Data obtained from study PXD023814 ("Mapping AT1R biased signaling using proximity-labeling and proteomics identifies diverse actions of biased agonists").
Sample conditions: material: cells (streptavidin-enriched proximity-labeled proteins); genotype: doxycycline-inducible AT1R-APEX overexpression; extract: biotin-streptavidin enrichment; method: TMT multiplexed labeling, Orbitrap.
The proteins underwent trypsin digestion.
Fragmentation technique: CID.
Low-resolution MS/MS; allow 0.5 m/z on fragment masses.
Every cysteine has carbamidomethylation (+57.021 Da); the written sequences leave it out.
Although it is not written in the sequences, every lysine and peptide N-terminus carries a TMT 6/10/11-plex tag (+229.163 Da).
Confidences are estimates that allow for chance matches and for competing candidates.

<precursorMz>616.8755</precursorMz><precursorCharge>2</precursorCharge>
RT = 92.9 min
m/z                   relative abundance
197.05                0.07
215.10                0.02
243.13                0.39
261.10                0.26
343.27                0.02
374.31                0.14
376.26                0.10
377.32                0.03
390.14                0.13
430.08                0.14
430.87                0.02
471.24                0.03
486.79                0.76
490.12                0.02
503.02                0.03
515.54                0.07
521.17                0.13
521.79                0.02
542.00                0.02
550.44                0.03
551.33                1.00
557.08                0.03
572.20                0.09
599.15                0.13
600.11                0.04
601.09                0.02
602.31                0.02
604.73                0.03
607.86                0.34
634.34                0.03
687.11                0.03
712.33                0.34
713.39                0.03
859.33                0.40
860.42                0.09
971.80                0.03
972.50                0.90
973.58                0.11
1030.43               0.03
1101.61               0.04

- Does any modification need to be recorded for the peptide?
  No, nothing to report.

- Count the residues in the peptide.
  8 residues.

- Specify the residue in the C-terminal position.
  Leucine or isoleucine (L/I)

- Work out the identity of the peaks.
  y2 (261.10), y3 (374.31), y4 (521.17), y5 (634.34), b1 (343.27), b2 (471.24), b3 (599.15), b4 (712.33), b5 (859.33), b6 (972.50), b7 (1101.61), y2-18 (243.13), p-18^2 (607.86), b3 isotope (600.11), b4 isotope (713.39), b5 isotope (860.42), b6 isotope (973.58)

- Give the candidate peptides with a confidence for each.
  LQQIFIEL
Probability: 85%
Not ruled out: LQQLFIEL (10%)
Mass alone cannot separate the I and L versions.

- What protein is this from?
  Unconventional myosin-If (MYO1F, O00160), residues 410 to 417 (not unique: other genes encoding it, 3).